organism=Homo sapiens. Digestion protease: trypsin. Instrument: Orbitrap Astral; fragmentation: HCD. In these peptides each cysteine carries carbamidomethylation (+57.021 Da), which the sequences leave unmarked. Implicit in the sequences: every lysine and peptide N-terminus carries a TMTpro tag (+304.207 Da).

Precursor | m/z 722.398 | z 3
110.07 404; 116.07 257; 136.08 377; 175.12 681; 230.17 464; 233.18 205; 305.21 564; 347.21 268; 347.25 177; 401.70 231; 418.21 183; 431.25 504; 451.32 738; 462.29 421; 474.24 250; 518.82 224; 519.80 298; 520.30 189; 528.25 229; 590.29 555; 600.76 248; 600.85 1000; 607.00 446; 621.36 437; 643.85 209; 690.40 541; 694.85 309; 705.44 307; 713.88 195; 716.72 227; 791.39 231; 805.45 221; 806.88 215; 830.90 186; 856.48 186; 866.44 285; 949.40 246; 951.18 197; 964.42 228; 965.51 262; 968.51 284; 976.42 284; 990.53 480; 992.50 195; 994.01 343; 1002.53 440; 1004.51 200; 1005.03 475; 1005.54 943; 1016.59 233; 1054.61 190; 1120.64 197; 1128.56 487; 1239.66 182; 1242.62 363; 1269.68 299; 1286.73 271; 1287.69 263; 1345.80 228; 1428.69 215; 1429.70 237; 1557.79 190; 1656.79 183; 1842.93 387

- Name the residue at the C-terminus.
  R, arginine.

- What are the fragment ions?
  175.12 y1, 347.21 y3, 590.29 y5, 866.44 y7, 965.51 y8, 1128.56 y9, 1242.62 y10, 1428.69 y12, 462.29 b3(2+), 600.85 b5(2+), 474.24 y8-H2O(2+), 716.72 prec-NH3(3+), 136.08 imm(Y), 305.21 cleaved tag, 1429.70 y12+i

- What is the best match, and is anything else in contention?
  KGENYVYINEATR (99%)